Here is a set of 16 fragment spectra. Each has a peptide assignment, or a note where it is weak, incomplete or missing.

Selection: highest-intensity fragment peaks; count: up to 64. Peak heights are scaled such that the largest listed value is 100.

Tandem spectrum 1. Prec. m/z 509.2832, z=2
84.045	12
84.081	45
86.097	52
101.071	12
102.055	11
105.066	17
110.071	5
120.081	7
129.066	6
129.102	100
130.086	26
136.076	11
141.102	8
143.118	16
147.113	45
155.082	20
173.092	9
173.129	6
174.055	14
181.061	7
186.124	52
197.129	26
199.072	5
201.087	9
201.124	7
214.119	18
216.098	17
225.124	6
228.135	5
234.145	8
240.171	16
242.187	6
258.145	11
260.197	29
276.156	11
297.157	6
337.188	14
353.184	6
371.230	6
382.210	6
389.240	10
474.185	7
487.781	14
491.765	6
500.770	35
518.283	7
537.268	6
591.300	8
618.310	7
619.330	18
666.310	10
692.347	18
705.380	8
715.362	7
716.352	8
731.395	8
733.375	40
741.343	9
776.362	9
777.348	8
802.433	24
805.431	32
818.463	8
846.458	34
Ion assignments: nothing assigned
Putative peptide: no reliable match

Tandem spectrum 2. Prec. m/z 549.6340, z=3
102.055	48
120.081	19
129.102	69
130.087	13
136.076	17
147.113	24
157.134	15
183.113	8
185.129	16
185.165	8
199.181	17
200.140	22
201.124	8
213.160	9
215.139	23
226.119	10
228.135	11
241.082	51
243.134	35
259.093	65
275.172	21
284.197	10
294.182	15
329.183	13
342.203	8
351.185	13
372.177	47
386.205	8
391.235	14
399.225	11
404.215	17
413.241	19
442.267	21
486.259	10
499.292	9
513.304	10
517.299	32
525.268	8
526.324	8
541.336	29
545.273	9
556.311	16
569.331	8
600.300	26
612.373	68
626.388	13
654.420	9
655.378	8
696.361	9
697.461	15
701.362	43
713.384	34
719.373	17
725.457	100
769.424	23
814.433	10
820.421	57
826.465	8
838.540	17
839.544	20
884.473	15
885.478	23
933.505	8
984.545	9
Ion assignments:
* 147.113 = y1 +K
* 275.172 = y3 +GA
* 404.215 = y4 +E
* 517.299 = y5 +L
* 719.373 = y6 +W(ox)
* 820.421 = y7 +T
* 933.505 = y8 +L
* 228.135 = b2 +LN
* 600.300 = b5 +KED
* 713.384 = b6 +I
* 826.465 = b7 +L
* 129.102 = y1-18
* 130.087 = y1-17
* 201.124 = y2-17
* 386.205 = y4-18
* 499.292 = y5-18
* 701.362 = y6-18
* 351.185 = y6-18(2+)
* 696.361 = b6-17
* 200.140 = a2
* 342.203 = internal DIL
* 486.259 = internal KEDI
* 102.055 = imm(E)
Putative peptide: LNKEDILTW(ox)LEGAK as its M+1 isotope, near certain, 99%
Theoretical neutral mass: 1644.8723 Da
Share of listed intensity explained: 37%
Residues the ladder does not order: L1-N2, K3-D5, G12-A13

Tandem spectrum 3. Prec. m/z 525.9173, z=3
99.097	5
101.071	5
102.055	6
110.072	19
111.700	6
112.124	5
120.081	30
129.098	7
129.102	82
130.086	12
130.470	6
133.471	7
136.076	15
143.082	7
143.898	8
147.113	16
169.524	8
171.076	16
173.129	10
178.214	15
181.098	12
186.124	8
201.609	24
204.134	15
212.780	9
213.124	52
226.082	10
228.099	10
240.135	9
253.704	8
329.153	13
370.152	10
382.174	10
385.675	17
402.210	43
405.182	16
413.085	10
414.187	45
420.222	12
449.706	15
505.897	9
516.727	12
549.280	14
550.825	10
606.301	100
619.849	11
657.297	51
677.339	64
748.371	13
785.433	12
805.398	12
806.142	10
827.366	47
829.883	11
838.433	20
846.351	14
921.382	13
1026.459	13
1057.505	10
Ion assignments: nothing assigned
Putative peptide: unknown

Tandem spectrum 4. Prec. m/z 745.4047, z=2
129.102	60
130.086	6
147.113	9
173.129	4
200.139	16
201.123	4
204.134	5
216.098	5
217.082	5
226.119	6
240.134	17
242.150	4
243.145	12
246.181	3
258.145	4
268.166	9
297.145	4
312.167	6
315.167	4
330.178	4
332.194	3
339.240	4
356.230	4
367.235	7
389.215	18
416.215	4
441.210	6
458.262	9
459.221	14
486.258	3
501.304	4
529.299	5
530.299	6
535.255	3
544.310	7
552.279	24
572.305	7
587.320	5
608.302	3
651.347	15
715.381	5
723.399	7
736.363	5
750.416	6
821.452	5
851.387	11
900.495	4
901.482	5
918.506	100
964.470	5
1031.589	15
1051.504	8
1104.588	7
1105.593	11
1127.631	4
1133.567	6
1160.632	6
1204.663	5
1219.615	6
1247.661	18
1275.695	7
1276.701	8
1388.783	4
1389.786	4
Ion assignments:
* 147.113 = y1 +K
* 204.134 = y2 +G
* 332.194 = y3 +Q
* 389.215 = y4 +G
* 552.279 = y5 +Y
* 651.347 = y6 +V
* 750.416 = y7 +V
* 821.452 = y8 +A
* 918.506 = y9 +P
* 1031.589 = y10 +I
* 1160.632 = y11 +E
* 1247.661 = y12 +S
* 242.150 = b2 +(ac)-AK
* 129.102 = y1-18
* 130.086 = y1-17
* 315.167 = y3-17
* 535.255 = y5-17
* 901.482 = y9-17
* 572.305 = y11-17(2+)
* 217.082 = internal SE
* 268.166 = internal PAV
* 367.235 = internal PAVV
* 458.262 = internal KSEI
* 530.299 = internal PAVVY
* 587.320 = internal PAVVYG
Putative peptide: (ac)-AKSEIPAVVYGQGK as its M+1 isotope, near certain, 99%
Theoretical neutral mass: 1487.7984 Da
Share of listed intensity explained: 59%
Residues the ladder does not order: A1-K2

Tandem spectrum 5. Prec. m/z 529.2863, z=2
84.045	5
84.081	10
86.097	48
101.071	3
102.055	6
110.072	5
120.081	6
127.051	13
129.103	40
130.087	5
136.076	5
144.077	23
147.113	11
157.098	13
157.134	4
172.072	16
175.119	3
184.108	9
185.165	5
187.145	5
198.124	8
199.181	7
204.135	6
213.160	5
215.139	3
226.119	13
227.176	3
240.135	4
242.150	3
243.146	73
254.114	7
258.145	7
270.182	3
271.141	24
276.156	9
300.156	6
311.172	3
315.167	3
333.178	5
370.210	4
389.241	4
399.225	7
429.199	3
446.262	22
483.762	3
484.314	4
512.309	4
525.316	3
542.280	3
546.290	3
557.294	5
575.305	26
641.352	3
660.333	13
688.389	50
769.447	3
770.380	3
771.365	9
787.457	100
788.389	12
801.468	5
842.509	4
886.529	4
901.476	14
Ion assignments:
* 147.113 = y1 +K
* 204.135 = y2 +G
* 333.178 = y3 +E
* 546.290 = y5 +NV
* 660.333 = y6 +N
* 788.389 = y7 +Q
* 901.476 = y8 +L
* 129.103 = y1-18
* 130.087 = y1-17
* 315.167 = y3-18
* 770.380 = y7-18
* 771.365 = y7-17
* 84.045 = imm(E-18)
* 84.081 = imm(K-17)
* 86.097 = imm(L/I)
* 101.071 = imm(Q)
* 102.055 = imm(E)
Putative peptide: (ac)-ILQNNVEGK as its M+1 isotope, very likely, 90%
Theoretical neutral mass: 1055.5611 Da
Share of listed intensity explained: 27%
Residues the ladder does not order: N5-V6

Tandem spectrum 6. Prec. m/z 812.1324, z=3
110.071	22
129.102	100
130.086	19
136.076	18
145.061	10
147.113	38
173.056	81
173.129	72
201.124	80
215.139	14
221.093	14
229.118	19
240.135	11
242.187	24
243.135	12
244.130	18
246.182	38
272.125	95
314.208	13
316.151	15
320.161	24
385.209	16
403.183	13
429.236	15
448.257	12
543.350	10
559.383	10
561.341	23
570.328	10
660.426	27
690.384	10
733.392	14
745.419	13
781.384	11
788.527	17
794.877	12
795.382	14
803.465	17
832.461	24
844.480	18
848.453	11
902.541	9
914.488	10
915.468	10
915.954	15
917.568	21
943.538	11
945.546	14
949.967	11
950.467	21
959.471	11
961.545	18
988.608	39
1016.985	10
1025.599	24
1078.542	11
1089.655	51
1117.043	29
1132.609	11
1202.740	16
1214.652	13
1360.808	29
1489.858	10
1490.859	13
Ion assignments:
* 147.113 = y1 +K
* 246.182 = y2 +V
* 173.129 = y3(2+) +V
* 559.383 = y5 +TL
* 660.426 = y6 +T
* 788.527 = y7 +K
* 917.568 = y8 +E
* 988.608 = y9 +A
* 1089.655 = y10 +T
* 1202.740 = y11 +L
* 1360.808 = y13 +GT
* 1489.858 = y14 +E
* 961.545 = y18(2+)
* 1025.599 = y19(2+) +K
* 129.102 = y1-18
* 130.086 = y1-17
* 243.135 = a2
* 314.208 = internal TLV
* 320.161 = internal GYV
* 448.257 = internal KGYV
* 136.076 = imm(Y)
* 1490.859 = y14+i
Putative peptide: (ac)-EVLKGYVLEGTLTAEKTTLVVK as its M+1 isotope, near certain, 99%
Theoretical neutral mass: 2432.3778 Da
Share of listed intensity explained: 43%
Residues the ladder does not order: E1-L3, G5-L8, G10-T11, T18-L19

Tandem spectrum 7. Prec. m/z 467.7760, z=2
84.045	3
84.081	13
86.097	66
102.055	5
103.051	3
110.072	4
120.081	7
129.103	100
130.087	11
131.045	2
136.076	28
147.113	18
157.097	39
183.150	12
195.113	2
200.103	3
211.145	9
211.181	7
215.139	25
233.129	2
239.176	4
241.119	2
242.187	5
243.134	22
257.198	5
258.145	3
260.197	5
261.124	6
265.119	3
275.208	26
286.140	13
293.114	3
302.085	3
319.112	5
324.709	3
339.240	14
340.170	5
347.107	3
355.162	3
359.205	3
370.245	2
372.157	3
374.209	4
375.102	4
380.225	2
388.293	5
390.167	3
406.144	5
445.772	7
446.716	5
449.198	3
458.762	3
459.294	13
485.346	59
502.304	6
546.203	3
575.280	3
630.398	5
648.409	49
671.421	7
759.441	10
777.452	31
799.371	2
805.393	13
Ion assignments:
* 147.113 = y1 +K
* 275.208 = y2 +K
* 388.293 = y3 +I
* 485.346 = y4 +P
* 648.409 = y5 +Y
* 324.709 = y5(2+)
* 777.452 = y6 +E
* 129.103 = y1-18
* 130.087 = y1-17
* 257.198 = y2-18
* 759.441 = y6-18
* 380.225 = y6-18(2+)
* 183.150 = internal PI-28
* 211.145 = internal PI
* 233.129 = internal YP-28
* 242.187 = internal IK
* 261.124 = internal YP
* 265.119 = internal EY-28
* 293.114 = internal EY
* 339.240 = internal PIK
* 372.157 = internal EYP-18
* 374.209 = internal YPI
* 390.167 = internal EYP
* 502.304 = internal YPIK
* 84.045 = imm(E-18)
* 84.081 = imm(K-17)
* 86.097 = imm(L/I)
* 102.055 = imm(E)
* 136.076 = imm(Y)
Putative peptide: (ac)-LEYPIKK as its M+2 isotope, very likely, 90%
Theoretical neutral mass: 931.5379 Da
Share of listed intensity explained: 68%
Residues the ladder does not order: none

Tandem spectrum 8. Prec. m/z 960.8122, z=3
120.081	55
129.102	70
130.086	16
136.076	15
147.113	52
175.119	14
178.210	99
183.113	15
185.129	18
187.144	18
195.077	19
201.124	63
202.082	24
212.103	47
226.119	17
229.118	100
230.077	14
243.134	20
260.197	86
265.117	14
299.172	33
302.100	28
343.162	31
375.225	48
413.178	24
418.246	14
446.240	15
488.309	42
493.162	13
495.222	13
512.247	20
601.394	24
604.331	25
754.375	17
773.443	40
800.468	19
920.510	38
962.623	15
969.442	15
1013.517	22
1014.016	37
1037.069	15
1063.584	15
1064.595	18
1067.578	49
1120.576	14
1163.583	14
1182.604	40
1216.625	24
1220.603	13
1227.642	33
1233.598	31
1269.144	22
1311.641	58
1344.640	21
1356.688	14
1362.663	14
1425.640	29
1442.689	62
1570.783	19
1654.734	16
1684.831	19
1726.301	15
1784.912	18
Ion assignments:
* 147.113 = y1 +K
* 260.197 = y2 +L
* 375.225 = y3 +D
* 488.309 = y4 +I
* 601.394 = y5 +I
* 773.443 = y7 +GD
* 920.510 = y8 +F
* 1067.578 = y9 +F
* 1182.604 = y10 +D
* 1311.641 = y11 +E
* 1442.689 = y12 +M
* 1570.783 = y13 +K
* 1684.831 = y14 +N
* 1013.517 = y17(2+) +LEV
* 1163.583 = y20(2+) +SNV
* 1220.603 = y21(2+) +N
* 1269.144 = y22(2+) +P
* 229.118 = b2 +ID
* 343.162 = b3 +N
* 129.102 = y1-18
* 130.086 = y1-17
* 201.124 = a2
* 202.082 = internal NS
* 212.103 = internal NP
* 230.077 = internal DN
* 243.134 = internal LE
* 413.178 = internal NPNS
* 512.247 = internal PNSNV
* 120.081 = imm(F)
* 1014.016 = y17(2+)+i
Putative peptide: IDNPNSNVLEVNKMEDFFGDIIDLK as its M+1 isotope, very likely, 90%
Theoretical neutral mass: 2878.4059 Da
Share of listed intensity explained: 62%
Residues the ladder does not order: I1-D2, S6-V8, L9-V11, G19-D20

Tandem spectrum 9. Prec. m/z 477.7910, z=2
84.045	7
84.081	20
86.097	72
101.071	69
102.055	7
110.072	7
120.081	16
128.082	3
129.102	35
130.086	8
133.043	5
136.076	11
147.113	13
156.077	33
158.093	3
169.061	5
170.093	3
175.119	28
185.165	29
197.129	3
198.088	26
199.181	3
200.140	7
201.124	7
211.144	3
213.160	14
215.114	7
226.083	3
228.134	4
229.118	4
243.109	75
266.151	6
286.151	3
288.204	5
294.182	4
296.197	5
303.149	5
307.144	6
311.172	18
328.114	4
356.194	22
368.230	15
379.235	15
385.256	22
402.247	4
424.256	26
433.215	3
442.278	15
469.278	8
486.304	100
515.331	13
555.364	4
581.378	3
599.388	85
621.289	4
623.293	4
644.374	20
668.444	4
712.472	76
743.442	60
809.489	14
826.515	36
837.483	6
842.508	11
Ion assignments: nothing assigned
Putative peptide: none found

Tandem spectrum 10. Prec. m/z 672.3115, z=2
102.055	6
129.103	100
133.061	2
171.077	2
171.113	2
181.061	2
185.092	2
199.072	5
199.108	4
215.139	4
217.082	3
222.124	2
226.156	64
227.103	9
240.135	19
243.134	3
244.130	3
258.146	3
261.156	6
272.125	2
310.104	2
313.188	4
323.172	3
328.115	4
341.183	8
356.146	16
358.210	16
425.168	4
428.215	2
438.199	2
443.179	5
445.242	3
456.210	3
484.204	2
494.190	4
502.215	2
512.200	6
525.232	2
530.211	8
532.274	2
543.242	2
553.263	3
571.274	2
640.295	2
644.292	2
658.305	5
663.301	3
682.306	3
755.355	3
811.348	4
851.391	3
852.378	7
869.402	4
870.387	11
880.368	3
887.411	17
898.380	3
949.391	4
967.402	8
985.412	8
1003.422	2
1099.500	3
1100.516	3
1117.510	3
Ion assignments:
* 133.061 = y1 +N
* 261.156 = y2 +K
* 358.210 = y3 +P
* 445.242 = y4 +S
* 532.274 = y5 +S
* 887.411 = y8 +PEE
* 199.072 = b2 +(pyro)-ES
* 328.115 = b3 +E
* 456.210 = b4 +K
* 553.263 = b5 +P
* 682.306 = b6 +E
* 811.348 = b7 +E
* 898.380 = b8 +S
* 985.412 = b9 +S
* 244.130 = y2-17
* 341.183 = y3-17
* 428.215 = y4-17
* 644.292 = y6-17
* 869.402 = y8-18
* 870.387 = y8-17
* 181.061 = b2-18
* 310.104 = b3-18
* 438.199 = b4-18
* 880.368 = b8-18
* 967.402 = b9-18
* 484.204 = b9-18(2+)
* 171.077 = a2
* 663.301 = precursor-17(2+)
* 272.125 = internal SSP
* 313.188 = internal SPK
* 356.146 = internal PEE
* 443.179 = internal PEES
* 530.211 = internal PEESS
* 102.055 = imm(E)
Putative peptide: (pyro)-ESEKPEESSPKN as its M+1 isotope, near certain, 99%
Theoretical neutral mass: 1341.6048 Da
Share of listed intensity explained: 39%
Residues the ladder does not order: E1-S2

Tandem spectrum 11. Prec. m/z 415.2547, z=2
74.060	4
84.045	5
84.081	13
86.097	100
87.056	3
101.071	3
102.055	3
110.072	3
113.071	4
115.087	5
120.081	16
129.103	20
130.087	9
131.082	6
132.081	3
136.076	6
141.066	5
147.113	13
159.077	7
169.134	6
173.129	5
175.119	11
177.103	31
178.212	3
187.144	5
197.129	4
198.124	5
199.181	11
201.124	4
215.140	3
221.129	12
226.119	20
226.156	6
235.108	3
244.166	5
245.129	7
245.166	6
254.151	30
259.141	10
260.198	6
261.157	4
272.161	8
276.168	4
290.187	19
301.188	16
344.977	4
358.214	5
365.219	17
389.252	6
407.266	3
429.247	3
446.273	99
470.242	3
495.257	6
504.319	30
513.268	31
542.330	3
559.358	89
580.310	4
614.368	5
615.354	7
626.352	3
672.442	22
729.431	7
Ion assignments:
* 147.113 = y1 +K
* 261.157 = y2 +N
* 446.273 = y4 +KG
* 559.358 = y5 +L
* 672.442 = y6 +I
* 129.103 = y1-18
* 130.087 = y1-17
* 429.247 = y4-17
* 542.330 = y5-17
* 365.219 = b3-18
* 84.081 = imm(K-17)
* 86.097 = imm(L/I)
* 87.056 = imm(N)
Putative peptide: (ac)-NILKGNK as its M+1 isotope, very likely, 85%
Theoretical neutral mass: 827.4865 Da
Share of listed intensity explained: 48%
Residues the ladder does not order: K4-G5

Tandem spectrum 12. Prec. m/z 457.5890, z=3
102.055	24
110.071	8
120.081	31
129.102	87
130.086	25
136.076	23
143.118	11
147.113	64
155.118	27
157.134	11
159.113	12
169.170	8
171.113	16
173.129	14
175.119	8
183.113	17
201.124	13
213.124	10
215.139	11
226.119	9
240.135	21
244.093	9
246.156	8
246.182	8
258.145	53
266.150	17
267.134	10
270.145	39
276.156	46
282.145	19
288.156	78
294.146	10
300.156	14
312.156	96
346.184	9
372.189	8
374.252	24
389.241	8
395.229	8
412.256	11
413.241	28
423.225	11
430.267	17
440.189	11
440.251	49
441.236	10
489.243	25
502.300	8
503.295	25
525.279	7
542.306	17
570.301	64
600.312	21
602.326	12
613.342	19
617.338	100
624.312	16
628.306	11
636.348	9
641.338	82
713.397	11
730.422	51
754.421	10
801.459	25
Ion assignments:
* 147.113 = y1 +K
* 374.252 = y3 +AR
* 503.295 = y4 +E
* 617.338 = y5 +N
* 730.422 = y6 +I
* 801.459 = y7 +A
* 129.102 = y1-18
* 130.086 = y1-17
* 600.312 = y5-17
* 713.397 = y6-17
* 244.093 = internal NE
* 412.256 = internal IAIN
* 102.055 = imm(E)
Putative peptide: (ac)-REQ(deam)IAINEARK, very likely, 90%
Theoretical neutral mass: 1369.7314 Da
Precursor mass error: +10.0 ppm
Share of listed intensity explained: 30%
Residues the ladder does not order: R1-I4, A9-R10

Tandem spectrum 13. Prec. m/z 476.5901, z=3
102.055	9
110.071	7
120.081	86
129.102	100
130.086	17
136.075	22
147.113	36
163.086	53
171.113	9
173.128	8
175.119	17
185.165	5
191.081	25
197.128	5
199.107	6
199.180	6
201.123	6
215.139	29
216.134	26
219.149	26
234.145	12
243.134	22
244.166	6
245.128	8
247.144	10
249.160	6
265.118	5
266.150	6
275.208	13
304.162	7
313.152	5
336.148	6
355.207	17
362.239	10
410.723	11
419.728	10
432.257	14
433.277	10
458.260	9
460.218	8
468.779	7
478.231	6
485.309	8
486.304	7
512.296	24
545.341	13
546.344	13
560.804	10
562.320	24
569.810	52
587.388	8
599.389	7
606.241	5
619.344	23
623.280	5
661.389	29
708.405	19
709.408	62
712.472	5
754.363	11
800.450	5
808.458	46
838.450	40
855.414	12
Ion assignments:
* 147.113 = y1 +K
* 275.208 = y2 +K
* 362.239 = y3 +S
* 433.277 = y4 +A
* 562.320 = y5 +E
* 661.389 = y6 +V
* 808.458 = y7 +F
* 468.779 = y8(2+) +K
* 512.296 = y9(2+) +S
* 569.810 = y10(2+) +D
* 619.344 = y11(2+) +V
* 129.102 = y1-18
* 130.086 = y1-17
* 560.804 = y10-18(2+)
* 478.231 = internal DSKF
* 102.055 = imm(E)
* 120.081 = imm(F)
Putative peptide: (ac)-FVDSKFVEASKK as its M+1 isotope, near certain, 99%
Theoretical neutral mass: 1425.7504 Da
Share of listed intensity explained: 44%
Residues the ladder does not order: none

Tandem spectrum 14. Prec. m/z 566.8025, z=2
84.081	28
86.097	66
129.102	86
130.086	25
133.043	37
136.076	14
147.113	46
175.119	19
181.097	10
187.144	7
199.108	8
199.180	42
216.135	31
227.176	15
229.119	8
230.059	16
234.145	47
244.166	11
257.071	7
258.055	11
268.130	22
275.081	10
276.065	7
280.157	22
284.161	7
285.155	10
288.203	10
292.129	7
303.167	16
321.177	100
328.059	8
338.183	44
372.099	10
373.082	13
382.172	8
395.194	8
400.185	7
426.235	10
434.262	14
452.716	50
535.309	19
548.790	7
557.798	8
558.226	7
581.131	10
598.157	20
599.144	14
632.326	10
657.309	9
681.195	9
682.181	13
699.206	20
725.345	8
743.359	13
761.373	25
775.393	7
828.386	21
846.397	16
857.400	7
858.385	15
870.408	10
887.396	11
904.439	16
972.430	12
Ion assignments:
* 147.113 = y1 +K
* 234.145 = y2 +S
* 321.177 = y3 +S
* 434.262 = y4 +L
* 535.309 = y5 +T
* 129.102 = y1-18
* 130.086 = y1-17
* 216.135 = y2-18
* 303.167 = y3-18
* 557.798 = precursor-18(2+)
* 84.081 = imm(K-17)
* 86.097 = imm(L/I)
Putative peptide: (ac)-ILDN(deam)VTLSSK, likely, 80%; else (ac)-ILDNVTLSSK as its M+1 isotope, long shot, 5%

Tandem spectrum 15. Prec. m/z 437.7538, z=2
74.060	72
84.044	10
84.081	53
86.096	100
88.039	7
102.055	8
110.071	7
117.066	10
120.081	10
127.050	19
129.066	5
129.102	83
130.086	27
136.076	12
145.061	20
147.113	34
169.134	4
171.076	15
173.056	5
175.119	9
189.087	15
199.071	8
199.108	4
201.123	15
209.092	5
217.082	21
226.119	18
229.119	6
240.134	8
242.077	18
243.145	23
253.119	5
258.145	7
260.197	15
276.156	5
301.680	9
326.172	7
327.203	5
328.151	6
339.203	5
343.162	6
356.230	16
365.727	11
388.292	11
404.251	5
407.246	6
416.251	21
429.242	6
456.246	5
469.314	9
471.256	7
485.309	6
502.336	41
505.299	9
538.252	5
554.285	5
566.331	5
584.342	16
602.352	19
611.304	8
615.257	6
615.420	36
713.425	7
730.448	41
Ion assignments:
* 147.113 = y1 +K
* 260.197 = y2 +L
* 388.292 = y3 +K
* 502.336 = y4 +N
* 615.420 = y5 +I
* 730.448 = y6 +D
* 365.727 = y6(2+)
* 129.102 = y1-18
* 130.086 = y1-17
* 485.309 = y4-17
* 713.425 = y6-17
* 343.162 = internal DIN
* 356.230 = internal INK
* 469.314 = internal INKL
* 471.256 = internal DINK
* 74.060 = imm(T)
* 84.081 = imm(K-17)
* 86.096 = imm(L/I)
* 88.039 = imm(D)
Putative peptide: (ac)-TDINKLK as its M+1 isotope, very likely, 90%
Theoretical neutral mass: 872.4967 Da
Share of listed intensity explained: 57%
Residues the ladder does not order: none

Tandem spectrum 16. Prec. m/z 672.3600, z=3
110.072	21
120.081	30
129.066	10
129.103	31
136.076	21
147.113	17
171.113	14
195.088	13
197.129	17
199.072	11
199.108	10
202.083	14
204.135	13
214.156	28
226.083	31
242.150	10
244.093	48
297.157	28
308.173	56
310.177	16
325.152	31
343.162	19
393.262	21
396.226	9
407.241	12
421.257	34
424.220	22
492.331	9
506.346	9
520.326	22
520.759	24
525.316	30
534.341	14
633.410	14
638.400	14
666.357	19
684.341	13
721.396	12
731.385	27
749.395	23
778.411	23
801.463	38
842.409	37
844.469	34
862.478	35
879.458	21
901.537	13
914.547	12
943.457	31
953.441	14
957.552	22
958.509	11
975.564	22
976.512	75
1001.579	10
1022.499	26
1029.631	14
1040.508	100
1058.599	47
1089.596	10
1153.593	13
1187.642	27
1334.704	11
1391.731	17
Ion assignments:
* 147.113 = y1 +K
* 310.177 = y2 +Y
* 684.341 = y6
* 842.409 = y8 +GT
* 943.457 = y9 +T
* 1040.508 = y10 +P
* 520.759 = y10(2+)
* 1153.593 = y11 +I
* 244.093 = b2 +EN
* 343.162 = b3 +V
* 749.395 = b7
* 862.478 = b8 +L
* 975.564 = b9 +I
* 129.103 = y1-18
* 778.411 = y8-64
* 879.458 = y9-64
* 976.512 = y10-64
* 1022.499 = y10-18
* 1089.596 = y11-64
* 226.083 = b2-18
* 325.152 = b3-18
* 424.220 = b4-18
* 731.385 = b7-18
* 844.469 = b8-18
* 957.552 = b9-18
* 721.396 = a7
* 171.113 = internal IG
* 195.088 = internal GH
* 199.108 = internal PT
* 308.173 = internal IGH
* 407.241 = internal VIGH
* 421.257 = internal IGHL
* 110.072 = imm(H)
* 136.076 = imm(Y)
Putative peptide: ENVVIGHLIPTGTGM(ox)GLYK, near certain, 99%
Theoretical neutral mass: 2014.0557 Da
Precursor mass error: +1.2 ppm
Share of listed intensity explained: 64%
Residues the ladder does not order: E1-N2, V4-H7, G12-T13, G14-L17

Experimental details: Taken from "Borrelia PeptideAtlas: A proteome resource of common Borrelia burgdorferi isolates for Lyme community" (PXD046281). The sample material stems from Borreliella burgdorferi.